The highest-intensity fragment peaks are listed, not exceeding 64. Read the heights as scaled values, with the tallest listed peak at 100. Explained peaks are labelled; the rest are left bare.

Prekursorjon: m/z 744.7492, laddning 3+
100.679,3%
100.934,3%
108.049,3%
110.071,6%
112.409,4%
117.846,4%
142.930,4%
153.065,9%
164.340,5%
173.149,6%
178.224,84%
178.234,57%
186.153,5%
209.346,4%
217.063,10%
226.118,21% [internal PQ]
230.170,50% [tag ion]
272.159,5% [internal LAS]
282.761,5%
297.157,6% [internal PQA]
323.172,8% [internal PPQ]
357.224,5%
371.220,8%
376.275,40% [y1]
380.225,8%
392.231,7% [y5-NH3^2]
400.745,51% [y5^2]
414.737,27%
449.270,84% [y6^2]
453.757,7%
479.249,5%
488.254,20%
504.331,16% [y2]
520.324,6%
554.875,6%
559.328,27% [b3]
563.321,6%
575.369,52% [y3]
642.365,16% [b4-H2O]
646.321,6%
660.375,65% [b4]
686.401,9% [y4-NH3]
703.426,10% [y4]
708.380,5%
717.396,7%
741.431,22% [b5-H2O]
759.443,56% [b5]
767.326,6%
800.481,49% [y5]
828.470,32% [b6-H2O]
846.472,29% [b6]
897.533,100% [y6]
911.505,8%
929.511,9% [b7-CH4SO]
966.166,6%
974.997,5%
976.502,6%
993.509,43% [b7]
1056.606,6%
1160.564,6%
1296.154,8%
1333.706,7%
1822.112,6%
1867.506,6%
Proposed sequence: [TMT6plex]-ESLTVSM[Oxidation]LASAPPQAQK[TMT6plex]
Probability correct: 0.99
Modified residues: a TMT 6/10/11-plex tag on the N-terminus, oxidation on M7 and a TMT 6/10/11-plex tag on K17
Theoretical neutral mass: 2231.2237 Da
Precursor error: +0.9 ppm
Share of listed intensity explained: 67%
Stretches of unproven order: E1-L3, L8-A11

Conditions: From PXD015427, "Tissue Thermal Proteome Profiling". Derived from Rattus norvegicus. Proteins were subjected to digestion with trypsin. Mass spectrometer Q Exactive, fragmentation HCD.